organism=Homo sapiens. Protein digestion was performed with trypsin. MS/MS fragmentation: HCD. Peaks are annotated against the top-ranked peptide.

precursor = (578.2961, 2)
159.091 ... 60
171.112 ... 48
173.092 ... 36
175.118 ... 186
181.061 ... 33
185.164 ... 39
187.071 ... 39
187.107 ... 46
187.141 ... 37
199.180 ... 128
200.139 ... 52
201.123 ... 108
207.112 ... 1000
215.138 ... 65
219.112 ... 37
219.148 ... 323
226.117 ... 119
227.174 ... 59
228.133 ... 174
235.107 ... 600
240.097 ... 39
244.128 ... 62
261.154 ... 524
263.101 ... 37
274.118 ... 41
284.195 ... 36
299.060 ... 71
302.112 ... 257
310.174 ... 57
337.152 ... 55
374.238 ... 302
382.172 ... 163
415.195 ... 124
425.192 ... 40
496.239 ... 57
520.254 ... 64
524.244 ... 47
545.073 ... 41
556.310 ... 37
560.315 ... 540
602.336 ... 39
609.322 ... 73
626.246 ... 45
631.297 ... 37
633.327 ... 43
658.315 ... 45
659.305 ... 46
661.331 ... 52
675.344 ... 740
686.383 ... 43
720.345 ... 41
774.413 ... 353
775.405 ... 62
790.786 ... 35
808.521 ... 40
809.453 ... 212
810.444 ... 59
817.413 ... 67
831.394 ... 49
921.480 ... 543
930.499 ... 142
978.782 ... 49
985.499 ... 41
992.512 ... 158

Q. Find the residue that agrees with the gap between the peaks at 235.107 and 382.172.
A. Difference 147.065, in line with phenylalanine (F) (residue mass 147.068).

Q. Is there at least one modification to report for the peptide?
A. Yes. The peptide carries the following: deamidation on N5.

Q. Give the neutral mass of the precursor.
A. From (m/z − 1.00728) × 2 we get 1154.578 Da.

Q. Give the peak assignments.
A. [(261.154, "y2"), (374.238, "y3"), (560.315, "y4"), (675.344, "y5"), (774.413, "y6"), (921.480, "y7"), (992.512, "y8"), (235.107, "b2"), (382.172, "b3"), (244.128, "y2-NH3"), (658.315, "y5-NH3"), (207.112, "a2"), (200.139, "int. IN-CO"), (219.112, "int. AF"), (228.133, "int. IN"), (274.118, "int. N[+0.9840]W-CO"), (302.112, "int. N[+0.9840]W"), (415.195, "int. N[+0.9840]WI"), (159.091, "Imm-W")]

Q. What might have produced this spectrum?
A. YAFVN[+0.9840]WINK
Reliability: confident

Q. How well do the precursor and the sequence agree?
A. Theory gives m/z 578.2953; the error is then +1.4 ppm.

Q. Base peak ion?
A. The ion at m/z 207.112 is a2, corresponding to the first 2 residues (YA), charge 1+, minus CO.